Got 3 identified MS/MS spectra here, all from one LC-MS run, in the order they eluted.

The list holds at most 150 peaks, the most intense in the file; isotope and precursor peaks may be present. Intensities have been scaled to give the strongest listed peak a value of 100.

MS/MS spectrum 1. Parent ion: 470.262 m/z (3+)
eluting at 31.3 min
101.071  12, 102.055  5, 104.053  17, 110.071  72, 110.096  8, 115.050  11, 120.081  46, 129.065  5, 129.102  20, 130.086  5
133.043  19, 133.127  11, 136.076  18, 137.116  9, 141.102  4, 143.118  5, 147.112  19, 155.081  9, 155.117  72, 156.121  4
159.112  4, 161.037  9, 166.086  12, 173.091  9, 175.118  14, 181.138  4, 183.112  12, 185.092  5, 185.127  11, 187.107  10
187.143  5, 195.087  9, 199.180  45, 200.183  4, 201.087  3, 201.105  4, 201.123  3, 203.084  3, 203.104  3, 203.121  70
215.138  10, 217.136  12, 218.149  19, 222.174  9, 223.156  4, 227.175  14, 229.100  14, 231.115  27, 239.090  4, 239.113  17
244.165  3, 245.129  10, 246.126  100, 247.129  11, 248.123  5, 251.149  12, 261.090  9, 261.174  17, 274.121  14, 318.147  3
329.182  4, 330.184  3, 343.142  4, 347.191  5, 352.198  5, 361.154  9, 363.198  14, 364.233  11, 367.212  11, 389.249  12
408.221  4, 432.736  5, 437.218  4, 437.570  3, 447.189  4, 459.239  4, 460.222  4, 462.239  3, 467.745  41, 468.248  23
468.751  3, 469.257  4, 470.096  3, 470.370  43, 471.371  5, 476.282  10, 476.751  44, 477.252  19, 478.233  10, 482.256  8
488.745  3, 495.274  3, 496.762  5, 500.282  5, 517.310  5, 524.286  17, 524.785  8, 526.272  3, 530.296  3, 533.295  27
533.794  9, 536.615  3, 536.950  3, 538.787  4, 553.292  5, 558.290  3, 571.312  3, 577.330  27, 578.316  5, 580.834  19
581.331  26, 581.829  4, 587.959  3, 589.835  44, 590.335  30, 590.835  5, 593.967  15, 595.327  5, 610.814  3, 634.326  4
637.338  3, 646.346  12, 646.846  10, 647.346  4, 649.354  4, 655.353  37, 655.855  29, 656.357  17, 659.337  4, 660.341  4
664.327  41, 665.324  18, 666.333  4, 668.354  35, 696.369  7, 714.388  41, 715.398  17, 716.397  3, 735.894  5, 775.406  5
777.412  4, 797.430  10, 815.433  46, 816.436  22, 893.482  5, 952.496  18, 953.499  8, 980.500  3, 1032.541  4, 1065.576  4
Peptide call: VMLLHTHTITSR
Probability correct: 0.99
Peak identities:
- immonium H, 110.071
- a2, 203.121
- y7, 815.433
- int. LL-CO, 199.180
- y10 2+, 589.835
- y8 2+, 476.751
- y8-H2O 2+, 467.745
- y6, 714.388
- y11 2+, 655.353
- y10 2+ 13C, 590.335
- y11 2+ 13C, 655.855
- y5, 577.330
- b2, 231.115
- y9 2+, 533.295
- y10-H2O 2+ 13C, 581.331
- y8-H2O 2+ 13C, 468.248
- y7 13C, 816.436
- y8 2+ 13C, 477.252
- y10-H2O 2+, 580.834
- y8, 952.496
- y9-H2O 2+, 524.286
- int. HT, 239.113
- immonium M, 104.053
- y11 2+ 13C2, 656.357
- y6 13C, 715.398
- int. LL, 227.175
- y3, 363.198
- y1, 175.118
- int. LH, 251.149
- int. ML-CO, 217.136
- y11-H2O 2+, 646.346
- int. LLH, 364.233
- y11-H2O 2+ 13C, 646.846
- y7-H2O, 797.430
- int. TI, 215.138
- int. ML, 245.129
- y4, 476.282
- y9 2+ 13C, 533.794
- y9-H2O 2+ 13C, 524.785
- y8 13C, 953.499
- y10 2+ 13C2, 590.835
- int. TI-CO, 187.143
- int. LHT, 352.198
- y10-H2O 2+ 13C2, 581.829
- y9, 1065.576
- y7 2+, 408.221
- int. LL-CO 13C, 200.183
- int. LH-CO, 223.156
- y11-H2O 2+ 13C2, 647.346
- y6 13C2, 716.397
- int. MLLH, 495.274
- y8-H2O 2+ 13C2, 468.751

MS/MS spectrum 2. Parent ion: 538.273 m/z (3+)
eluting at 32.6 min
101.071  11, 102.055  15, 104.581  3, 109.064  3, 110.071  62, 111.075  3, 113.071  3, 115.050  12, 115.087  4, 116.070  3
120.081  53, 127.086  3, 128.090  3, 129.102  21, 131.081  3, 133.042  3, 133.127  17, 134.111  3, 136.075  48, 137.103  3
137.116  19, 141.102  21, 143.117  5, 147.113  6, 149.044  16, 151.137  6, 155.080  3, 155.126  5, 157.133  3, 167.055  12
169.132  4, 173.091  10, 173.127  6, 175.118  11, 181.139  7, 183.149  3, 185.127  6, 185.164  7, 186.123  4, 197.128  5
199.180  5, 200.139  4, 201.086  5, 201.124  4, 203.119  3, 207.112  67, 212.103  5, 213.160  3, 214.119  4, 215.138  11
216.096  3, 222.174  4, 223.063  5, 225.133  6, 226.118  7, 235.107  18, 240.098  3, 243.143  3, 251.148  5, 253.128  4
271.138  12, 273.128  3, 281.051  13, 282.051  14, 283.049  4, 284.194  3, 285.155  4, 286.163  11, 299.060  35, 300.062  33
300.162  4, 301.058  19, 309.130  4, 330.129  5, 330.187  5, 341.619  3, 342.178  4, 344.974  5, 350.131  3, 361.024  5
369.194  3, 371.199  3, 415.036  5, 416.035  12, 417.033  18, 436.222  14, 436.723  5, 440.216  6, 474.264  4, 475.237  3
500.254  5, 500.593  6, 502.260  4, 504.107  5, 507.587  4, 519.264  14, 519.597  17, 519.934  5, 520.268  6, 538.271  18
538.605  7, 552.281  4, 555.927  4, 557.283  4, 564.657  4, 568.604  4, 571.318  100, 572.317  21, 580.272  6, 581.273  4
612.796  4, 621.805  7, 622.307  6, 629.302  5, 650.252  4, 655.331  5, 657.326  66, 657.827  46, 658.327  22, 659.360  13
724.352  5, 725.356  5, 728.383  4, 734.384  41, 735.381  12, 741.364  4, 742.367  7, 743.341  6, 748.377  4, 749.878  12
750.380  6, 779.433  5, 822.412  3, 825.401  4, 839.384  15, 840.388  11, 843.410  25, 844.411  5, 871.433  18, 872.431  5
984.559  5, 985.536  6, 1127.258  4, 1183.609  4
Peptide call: [+43.0058]-AGKAEELHYPLGER
Probability correct: 0.99
Peak identities:
- y5, 571.318
- y11 2+, 657.326
- immonium H, 110.071
- immonium Y, 136.075
- y11 2+ 13C, 657.827
- y6, 734.384
- y11 2+ 13C2, 658.327
- y5 13C, 572.317
- precursor 3+, 538.271
- y7, 871.433
- immonium E, 102.055
- y7 2+, 436.222
- y6 13C, 735.381
- y13 2+, 749.878
- b1, 115.050
- y1, 175.118
- y5 2+, 286.163
- b7, 742.367
- precursor 3+ 13C, 538.605
- y10 2+, 621.805
- y10 2+ 13C, 622.307
- b8 2+, 440.216
- y13 3+ 13C, 500.593
- y13 2+ 13C, 750.380
- y13 3+, 500.254
- b7-H2O, 724.352
- y7 2+ 13C, 436.723
- int. AEE, 330.129
- y7 13C, 872.431
- b12 2+, 655.331
- b7-H2O 13C, 725.356
- y4, 474.264
- b3, 300.162
- y13-NH3 2+, 741.364
- y9 2+, 557.283
- y10-H2O 2+, 612.796
- b4, 371.199
- immonium H 13C, 111.075

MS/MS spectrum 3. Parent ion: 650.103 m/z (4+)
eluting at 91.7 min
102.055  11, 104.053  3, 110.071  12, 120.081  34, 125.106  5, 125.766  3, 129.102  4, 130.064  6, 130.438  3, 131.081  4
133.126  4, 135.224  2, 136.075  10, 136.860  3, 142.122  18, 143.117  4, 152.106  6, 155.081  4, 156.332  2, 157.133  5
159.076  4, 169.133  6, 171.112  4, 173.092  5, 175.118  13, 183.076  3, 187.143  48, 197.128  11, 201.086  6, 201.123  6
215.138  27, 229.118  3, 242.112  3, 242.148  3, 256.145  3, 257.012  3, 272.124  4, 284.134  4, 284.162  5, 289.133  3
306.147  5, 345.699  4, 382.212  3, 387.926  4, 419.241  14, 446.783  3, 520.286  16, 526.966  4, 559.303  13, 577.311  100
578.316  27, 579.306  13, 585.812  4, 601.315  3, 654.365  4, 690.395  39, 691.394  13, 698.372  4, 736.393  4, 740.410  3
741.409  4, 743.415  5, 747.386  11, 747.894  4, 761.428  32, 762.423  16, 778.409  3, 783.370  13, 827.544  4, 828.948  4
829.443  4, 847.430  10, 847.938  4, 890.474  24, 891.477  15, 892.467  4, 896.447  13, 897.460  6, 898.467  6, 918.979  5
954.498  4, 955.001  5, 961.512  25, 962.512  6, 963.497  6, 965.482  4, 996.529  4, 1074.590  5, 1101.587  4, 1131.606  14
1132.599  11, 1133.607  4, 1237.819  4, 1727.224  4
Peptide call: LTSAFSPHTKPWIGLAEALGTLMR
Probability correct: 0.90
Peak identities:
- y5, 577.311
- a2, 187.143
- y6, 690.395
- immonium F, 120.081
- y7, 761.428
- y5 13C, 578.316
- b2, 215.138
- y9, 961.512
- y8, 890.474
- y4, 520.286
- y8 13C, 891.477
- y3, 419.241
- y11, 1131.606
- y5-H2O, 559.303
- y6 13C, 691.394
- y1, 175.118
- immonium H, 110.071
- int. PHTKPW, 747.386
- immonium E, 102.055
- b2-H2O, 197.128
- y9 13C, 962.512
- int. AE, 201.086
- y10, 1074.590
- int. AE-CO, 173.092
- b17 2+, 918.979
- b18 2+ 13C, 955.001
- y7-H2O, 743.415
- b3-H2O, 284.162
- b18 2+, 954.498
- int. IG, 171.112
- int. SA, 159.076
- int. AEA, 272.124
- int. IG-CO, 143.117
- y6 2+, 345.699
- int. SA-CO, 131.081
- int. AE-H2O, 183.076
- int. GLA, 242.148
- y2-NH3, 289.133
- immonium M, 104.053

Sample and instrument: Species of origin: Homo sapiens. Conditions of this sample: extract: diGly (K-epsilon-GG) ubiquitin remnant enrichment; method: triplex SILAC (light/medium/heavy), basic reversed-phase fractionation, Q Exactive; silac mix: light lenalidomide 1 uM, medium lenalidomide 0.1 uM, heavy DMSO; fraction: 7. Fragmentation | HCD.